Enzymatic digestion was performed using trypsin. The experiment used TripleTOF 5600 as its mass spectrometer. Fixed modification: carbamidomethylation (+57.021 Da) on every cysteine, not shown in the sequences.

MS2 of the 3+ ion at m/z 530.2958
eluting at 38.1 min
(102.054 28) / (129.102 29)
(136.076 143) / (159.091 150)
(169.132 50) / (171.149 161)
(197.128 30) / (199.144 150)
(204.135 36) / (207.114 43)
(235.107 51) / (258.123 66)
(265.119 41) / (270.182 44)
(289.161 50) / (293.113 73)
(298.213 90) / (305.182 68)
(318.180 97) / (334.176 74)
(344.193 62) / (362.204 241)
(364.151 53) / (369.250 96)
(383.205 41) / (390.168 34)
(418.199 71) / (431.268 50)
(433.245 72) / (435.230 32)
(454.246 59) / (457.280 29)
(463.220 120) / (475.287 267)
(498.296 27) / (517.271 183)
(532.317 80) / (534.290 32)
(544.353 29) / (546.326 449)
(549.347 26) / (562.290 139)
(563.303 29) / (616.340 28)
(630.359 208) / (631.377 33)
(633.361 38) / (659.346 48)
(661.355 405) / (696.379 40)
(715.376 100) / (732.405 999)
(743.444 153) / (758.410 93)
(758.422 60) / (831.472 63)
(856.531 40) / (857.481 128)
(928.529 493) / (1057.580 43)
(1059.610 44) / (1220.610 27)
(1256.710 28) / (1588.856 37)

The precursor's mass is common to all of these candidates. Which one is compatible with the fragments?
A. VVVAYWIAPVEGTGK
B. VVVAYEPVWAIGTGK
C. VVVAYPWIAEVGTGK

B - VVVAYEPVWAIGTGK. b and y ions matched in the spectrum: 12 for A, 15 for B and 11 for C.

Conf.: secure, 99%
Interpreted peaks: imm. E (102.05); y1-H2O (129.10); imm. Y (136.08); imm. W (159.09); int PV-CO (169.13); a2 (171.15); int PV (197.13); b2 (199.14); y2 (204.14); int AY-CO (207.11); int AY (235.11); int WA (258.12); int YE-CO (265.12); int VVA (270.18); int YE (293.11); b3 (298.21); y3 (305.18); int VAY (334.18); y4-H2O (344.19); y4 (362.20); int AYE (364.15); b4 (369.25); int PVW (383.21); int YEP (390.17); int VVAY (433.25); int PVWA (454.25); y5-H2O (457.28); int VAYE (463.22); y5 (475.29); b5 (532.32); y6 (546.33); a6 (633.36); b6 (661.36); y7-NH3 (715.38); y7 (732.41); b7 (758.41); y8 (831.47); b8 (857.48); y9 (928.53)